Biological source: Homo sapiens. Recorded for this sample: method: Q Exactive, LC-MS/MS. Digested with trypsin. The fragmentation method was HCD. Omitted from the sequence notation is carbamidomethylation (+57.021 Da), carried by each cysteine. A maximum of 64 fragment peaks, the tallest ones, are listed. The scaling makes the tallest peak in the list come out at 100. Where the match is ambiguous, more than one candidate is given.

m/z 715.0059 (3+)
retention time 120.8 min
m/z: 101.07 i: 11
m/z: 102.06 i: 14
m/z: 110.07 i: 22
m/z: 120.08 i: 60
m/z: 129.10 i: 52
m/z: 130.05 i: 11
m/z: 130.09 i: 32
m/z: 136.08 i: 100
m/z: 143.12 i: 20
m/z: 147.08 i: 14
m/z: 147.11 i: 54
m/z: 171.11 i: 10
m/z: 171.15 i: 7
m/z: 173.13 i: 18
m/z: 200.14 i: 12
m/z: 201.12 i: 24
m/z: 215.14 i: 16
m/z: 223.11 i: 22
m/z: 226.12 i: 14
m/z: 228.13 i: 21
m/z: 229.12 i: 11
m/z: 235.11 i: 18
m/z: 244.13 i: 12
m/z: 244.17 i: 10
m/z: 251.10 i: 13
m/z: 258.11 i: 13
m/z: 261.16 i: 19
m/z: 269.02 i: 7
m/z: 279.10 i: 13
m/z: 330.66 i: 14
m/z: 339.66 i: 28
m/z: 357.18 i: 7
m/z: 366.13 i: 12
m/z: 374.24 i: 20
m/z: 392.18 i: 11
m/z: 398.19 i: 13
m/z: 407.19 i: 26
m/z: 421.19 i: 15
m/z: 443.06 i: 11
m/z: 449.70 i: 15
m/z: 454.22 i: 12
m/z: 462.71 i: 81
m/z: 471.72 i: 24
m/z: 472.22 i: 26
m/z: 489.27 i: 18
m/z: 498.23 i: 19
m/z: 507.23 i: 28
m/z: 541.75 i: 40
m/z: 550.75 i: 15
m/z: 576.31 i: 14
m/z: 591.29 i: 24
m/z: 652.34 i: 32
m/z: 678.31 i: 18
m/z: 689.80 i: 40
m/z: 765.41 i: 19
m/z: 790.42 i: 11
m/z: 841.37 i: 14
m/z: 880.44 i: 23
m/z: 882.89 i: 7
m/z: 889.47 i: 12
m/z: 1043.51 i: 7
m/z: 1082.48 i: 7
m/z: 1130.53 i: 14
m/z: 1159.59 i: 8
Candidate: [Gln->pyro-Glu]-QWRHSYTASYDIYDLNK
Probability correct: 0.99
Modifications: cyclisation to pyroglutamate on the N-terminus
Mass error: +7.1 ppm
Bonds covered: 14 of 16
From protein: Dipeptidyl peptidase 4 (DPP4, P27487)
Organism: Homo sapiens
Measured neutral mass: 2141.996 Da
Stretches of unproven order: Q1-R3
Fragment assignments:
136.08 → imm Y
462.71 → b7-H2O(2+)
147.11 → y1
129.10 → y1-H2O
541.75 → b9-H2O(2+)
689.80 → b11(2+)
130.09 → y1-NH3
652.34 → y5
339.66 → b5(2+)
507.23 → b8(2+)
472.22 → b7(2+) 13C
591.29 → b4
201.12 → int(DI-CO)
471.72 → b7(2+)
880.44 → y7
110.07 → imm H
223.11 → int(SY-CO)
228.13 → int(LN)
374.24 → y3
261.16 → y2
498.23 → b8-H2O(2+)
765.41 → y6
489.27 → y4
678.31 → b5
550.75 → b9(2+)
421.19 → b6(2+)
1130.53 → y9
330.66 → b5-H2O(2+)
841.37 → b6
279.10 → int(YD)
251.10 → int(SY)
244.13 → y2-NH3
366.13 → int(SYD)
454.22 → b3
200.14 → int(LN-CO)
392.18 → int(YDI)
229.12 → int(DI)
101.07 → imm Q
1043.51 → y8
1082.48 → b9-H2O